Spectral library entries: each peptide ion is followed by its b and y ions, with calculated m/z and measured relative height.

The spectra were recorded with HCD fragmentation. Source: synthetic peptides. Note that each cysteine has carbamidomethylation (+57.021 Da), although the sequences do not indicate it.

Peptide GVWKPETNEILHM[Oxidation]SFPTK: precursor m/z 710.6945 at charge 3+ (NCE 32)
147.113 Th, 0.269 <y1>
157.097 Th, 0.153 <b2>
248.160 Th, 0.135 <y2>
343.176 Th, 0.167 <b3>
345.213 Th, 0.727 <y3>
432.208 Th, 0.172 <y7 2+>
471.271 Th, 0.028 <b4>
488.750 Th, 0.082 <y8 2+>
492.282 Th, 0.123 <y4>
521.254 Th, 0.078 <b9 2+>
577.796 Th, 0.024 <b10 2+>
579.314 Th, 0.147 <y5>
609.813 Th, 0.025 <y10 2+>
634.338 Th, 0.021 <b11 2+>
666.834 Th, 0.021 <y11 2+>
697.367 Th, 0.038 <b6>
702.867 Th, 0.063 <b12 2+>
717.358 Th, 0.102 <y12 2+>
726.349 Th, 0.185 <y6>
776.385 Th, 0.048 <b13 2+>
781.880 Th, 0.072 <y13 2+>
798.414 Th, 0.656 <b7>
819.901 Th, 0.067 <b14 2+>
830.406 Th, 1.000 <y14 2+>
863.408 Th, 0.329 <y7>
893.435 Th, 0.045 <b15 2+>
894.453 Th, 0.127 <y15 2+>
976.492 Th, 0.226 <y8>
987.493 Th, 0.051 <y16 2+>
992.485 Th, 0.022 <b17 2+>
1041.500 Th, 0.210 <b9>
1089.576 Th, 0.055 <y9>
1154.584 Th, 0.108 <b10>
1218.619 Th, 0.035 <y10>
1267.668 Th, 0.074 <b11>
1332.662 Th, 0.026 <y11>
1433.709 Th, 0.033 <y12>

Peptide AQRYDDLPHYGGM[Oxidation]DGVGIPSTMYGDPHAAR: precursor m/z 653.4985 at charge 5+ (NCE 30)
175.119 Th, 0.073 <y1>
200.103 Th, 0.014 <b2>
227.630 Th, 0.088 <y4 2+>
246.156 Th, 0.056 <y2>
276.156 Th, 0.710 <y5 2+>
317.193 Th, 0.156 <y3>
356.204 Th, 0.020 <b3>
362.180 Th, 0.024 <y7 2+>
366.177 Th, 0.011 <b9 3+>
375.164 Th, 0.026 <b6 2+>
431.706 Th, 0.029 <b7 2+>
434.868 Th, 0.383 <y12 3+>
443.712 Th, 0.120 <y8 2+>
454.252 Th, 0.078 <y4>
480.233 Th, 0.012 <b8 2+>
507.558 Th, 0.044 <b13 3+>
509.232 Th, 0.094 <y9 2+>
545.900 Th, 0.149 <b14 3+>
548.762 Th, 0.098 <b9 2+>
551.305 Th, 0.974 <y5>
559.756 Th, 0.103 <y10 2+>
564.907 Th, 0.112 <b15 3+>
603.272 Th, 0.133 <y11 2+>
616.937 Th, 0.027 <b17 3+>
630.294 Th, 0.067 <b10 2+>
634.294 Th, 0.101 <b5>
651.798 Th, 1.000 <y12 2+>
658.805 Th, 0.039 <b11 2+>
666.332 Th, 0.090 <y6>
687.315 Th, 0.212 <b12 2+>
708.340 Th, 0.021 <y13 2+>
723.353 Th, 0.330 <y7>
736.851 Th, 0.026 <y14 2+>
749.321 Th, 0.250 <b6>
760.833 Th, 0.135 <b13 2+>
818.346 Th, 0.128 <b14 2+>
846.857 Th, 0.594 <b15 2+>
862.405 Th, 0.200 <b7>
886.417 Th, 0.357 <y8>
896.391 Th, 0.221 <b16 2+>
924.902 Th, 0.668 <b17 2+>
959.458 Th, 0.034 <b8>
981.444 Th, 0.048 <b18 2+>
1017.457 Th, 0.108 <y9>
1096.517 Th, 0.074 <b9>
1118.505 Th, 0.083 <y10>
1205.537 Th, 0.086 <y11>
1259.580 Th, 0.047 <b10>

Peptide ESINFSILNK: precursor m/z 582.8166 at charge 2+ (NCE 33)
147.113 Th, 0.291 <y1>
217.082 Th, 0.163 <b2>
261.156 Th, 0.342 <y2>
374.240 Th, 0.284 <y3>
487.324 Th, 0.135 <y4>
574.356 Th, 0.338 <y5>
721.424 Th, 0.296 <y6>
835.467 Th, 1.000 <y7>
948.551 Th, 0.080 <y8>
1035.583 Th, 0.026 <y9>

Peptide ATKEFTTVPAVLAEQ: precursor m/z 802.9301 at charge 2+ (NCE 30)
147.076 Th, 0.363 <y1>
173.092 Th, 0.158 <b2>
276.119 Th, 0.167 <y2>
301.187 Th, 0.067 <b3>
347.156 Th, 0.097 <y3>
430.230 Th, 0.144 <b4>
439.735 Th, 0.038 <b8 2+>
460.240 Th, 0.107 <y4>
488.261 Th, 0.131 <b9 2+>
523.779 Th, 0.278 <b10 2+>
559.309 Th, 0.253 <y5>
573.314 Th, 0.468 <b11 2+>
577.298 Th, 0.187 <b5>
629.856 Th, 0.208 <b12 2+>
630.346 Th, 0.099 <y6>
665.374 Th, 0.078 <b13 2+>
678.346 Th, 0.160 <b6>
727.398 Th, 0.495 <y7>
779.393 Th, 0.169 <b7>
826.467 Th, 0.030 <y8>
878.462 Th, 1.000 <b8>
975.515 Th, 0.060 <b9>
1028.562 Th, 0.082 <y10>
1046.552 Th, 0.363 <b10>
1145.620 Th, 0.524 <b11>
1258.704 Th, 0.151 <b12>
1329.741 Th, 0.077 <b13>
1458.784 Th, 0.042 <b14>

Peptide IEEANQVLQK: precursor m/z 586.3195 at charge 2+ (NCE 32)
147.113 Th, 0.295 <y1>
243.134 Th, 0.902 <b2>
275.171 Th, 0.149 <y2>
372.177 Th, 0.129 <b3>
388.255 Th, 0.354 <y3>
487.324 Th, 0.200 <y4>
615.382 Th, 0.087 <y5>
685.315 Th, 0.039 <b6>
729.425 Th, 0.303 <y6>
784.384 Th, 0.034 <b7>
800.462 Th, 0.371 <y7>
929.505 Th, 1.000 <y8>
1058.548 Th, 0.413 <y9>

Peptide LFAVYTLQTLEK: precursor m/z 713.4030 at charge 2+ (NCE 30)
147.113 Th, 0.046 <y1>
261.160 Th, 0.866 <b2>
276.155 Th, 0.056 <y2>
332.197 Th, 0.841 <b3>
389.239 Th, 0.054 <y3>
431.265 Th, 0.070 <b4>
490.287 Th, 0.159 <y4>
498.274 Th, 0.018 <y8 2+>
594.329 Th, 0.008 <b5>
618.346 Th, 0.131 <y5>
695.376 Th, 0.018 <b6>
731.430 Th, 0.205 <y6>
808.460 Th, 0.007 <b7>
832.477 Th, 0.420 <y7>
995.541 Th, 1.000 <y8>
1094.609 Th, 0.337 <y9>
1165.646 Th, 0.587 <y10>
1312.715 Th, 0.040 <y11>

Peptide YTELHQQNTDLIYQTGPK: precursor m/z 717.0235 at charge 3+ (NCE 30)
147.113 Th, 0.172 <y1>
244.166 Th, 0.151 <y2>
265.118 Th, 0.157 <b2>
301.187 Th, 0.134 <y3>
347.182 Th, 0.029 <y6 2+>
402.235 Th, 0.249 <y4>
403.724 Th, 0.026 <y7 2+>
450.714 Th, 0.031 <b7 2+>
460.266 Th, 0.032 <y8 2+>
507.736 Th, 0.083 <b8 2+>
530.293 Th, 0.164 <y5>
558.259 Th, 0.073 <b9 2+>
615.773 Th, 0.255 <b10 2+>
644.304 Th, 0.084 <b5>
693.357 Th, 1.000 <y6>
772.362 Th, 0.110 <b6>
806.441 Th, 0.535 <y7>
821.913 Th, 0.073 <y14 2+>
900.421 Th, 0.108 <b7>
919.525 Th, 0.257 <y8>
942.976 Th, 0.059 <y16 2+>
953.453 Th, 0.033 <b16 2+>
993.500 Th, 0.078 <y17 2+>
1014.464 Th, 0.068 <b8>
1034.552 Th, 0.197 <y9>
1135.599 Th, 0.064 <y10>
1230.539 Th, 0.203 <b10>
1249.642 Th, 0.042 <y11>
1343.623 Th, 0.107 <b11>

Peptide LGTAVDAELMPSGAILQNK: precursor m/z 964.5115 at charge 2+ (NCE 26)
261.156 Th, 0.067 <y2>
343.198 Th, 0.080 <b4>
502.298 Th, 0.134 <y4>
557.293 Th, 0.048 <b6>
870.457 Th, 0.172 <b9>
927.526 Th, 1.000 <y9>
1001.497 Th, 0.146 <b10>
1058.566 Th, 0.418 <y10>
1171.650 Th, 0.155 <y11>
1300.693 Th, 0.174 <y12>
1371.730 Th, 0.061 <y13>
1486.757 Th, 0.234 <y14>

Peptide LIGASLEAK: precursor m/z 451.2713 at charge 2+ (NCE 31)
147.113 Th, 0.062 <y1>
218.150 Th, 0.084 <y2>
227.175 Th, 0.136 <b2>
284.197 Th, 0.021 <b3>
347.193 Th, 0.046 <y3>
394.729 Th, 0.013 <y8 2+>
460.277 Th, 0.024 <y4>
547.309 Th, 0.061 <y5>
618.346 Th, 0.044 <y6>
675.367 Th, 1.000 <y7>

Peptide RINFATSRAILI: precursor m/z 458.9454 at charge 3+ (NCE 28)
132.102 Th, 0.312 <y1>
245.186 Th, 0.118 <y2>
266.156 Th, 0.007 <b4 2+>
270.192 Th, 0.005 <b2>
301.674 Th, 0.017 <b5 2+>
352.198 Th, 0.010 <b6 2+>
384.235 Th, 0.149 <b3>
387.248 Th, 0.003 <y7 2+>
473.764 Th, 0.073 <b8 2+>
496.300 Th, 0.006 <y9 2+>
509.283 Th, 0.227 <b9 2+>
531.304 Th, 0.277 <b4>
565.825 Th, 0.814 <b10 2+>
585.408 Th, 0.009 <y5>
602.341 Th, 0.053 <b5>
622.367 Th, 1.000 <b11 2+>
672.440 Th, 0.060 <y6>
773.488 Th, 0.249 <y7>
844.525 Th, 0.013 <y8>